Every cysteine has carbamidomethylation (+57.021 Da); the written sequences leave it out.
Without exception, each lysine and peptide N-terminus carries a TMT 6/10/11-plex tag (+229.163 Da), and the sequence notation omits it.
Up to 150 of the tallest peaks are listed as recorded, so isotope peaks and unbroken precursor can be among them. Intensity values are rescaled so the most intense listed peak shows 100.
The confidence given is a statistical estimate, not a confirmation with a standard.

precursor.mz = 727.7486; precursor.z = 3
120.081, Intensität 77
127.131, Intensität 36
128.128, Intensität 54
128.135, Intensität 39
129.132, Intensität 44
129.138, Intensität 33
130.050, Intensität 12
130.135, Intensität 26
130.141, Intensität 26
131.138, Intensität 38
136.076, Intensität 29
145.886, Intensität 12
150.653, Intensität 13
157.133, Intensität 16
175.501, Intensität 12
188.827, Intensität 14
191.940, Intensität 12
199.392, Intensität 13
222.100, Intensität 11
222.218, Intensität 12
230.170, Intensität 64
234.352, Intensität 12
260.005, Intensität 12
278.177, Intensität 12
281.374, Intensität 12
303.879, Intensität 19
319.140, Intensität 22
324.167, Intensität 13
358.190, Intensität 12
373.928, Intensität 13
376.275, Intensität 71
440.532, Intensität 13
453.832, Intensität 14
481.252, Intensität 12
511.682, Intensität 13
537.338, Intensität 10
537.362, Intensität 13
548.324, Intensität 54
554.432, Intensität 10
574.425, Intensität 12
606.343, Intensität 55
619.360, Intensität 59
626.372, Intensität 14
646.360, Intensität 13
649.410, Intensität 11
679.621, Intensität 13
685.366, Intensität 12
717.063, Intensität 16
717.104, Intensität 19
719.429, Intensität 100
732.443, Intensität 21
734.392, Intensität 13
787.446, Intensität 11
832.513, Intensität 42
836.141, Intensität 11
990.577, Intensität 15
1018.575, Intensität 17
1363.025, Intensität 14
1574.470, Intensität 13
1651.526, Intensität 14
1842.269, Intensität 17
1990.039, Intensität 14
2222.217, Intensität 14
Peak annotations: 719.429 b5; 120.081 immonium F; 376.275 y1; 230.170 intact tag; 619.360 y4; 606.343 b4; 128.128 reporter; 548.324 y3; 129.132 reporter; 832.513 b6; 128.135 reporter; 131.138 reporter; 127.131 reporter; 129.138 reporter; 136.076 immonium Y; 130.135 reporter; 130.141 reporter; 319.140 int(FGN); 732.443 y5; 1018.575 b8; 990.577 a8
Best candidate: VGGYILGEFGNLIAGDK, confident, 99%
Modified residues: only the fixed ones; Formula: C95[13C]8H163N21[15N]2O28; Monoisotopic mass: 2180.2247 Da; Mass error: -0.3 ppm; Bonds covered: 8 of 16; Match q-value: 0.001; Observed mass: 2180.224 Da

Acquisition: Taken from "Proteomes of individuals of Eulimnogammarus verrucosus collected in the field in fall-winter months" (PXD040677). Conditions of this sample: organism: Eulimnogammarus verrucosus; material: whole body; setting: lake littoral, field collected. The protease here was trypsin. Measured on Q Exactive HF. Fragments with a clear isotope pattern were recalculated as singly charged ions.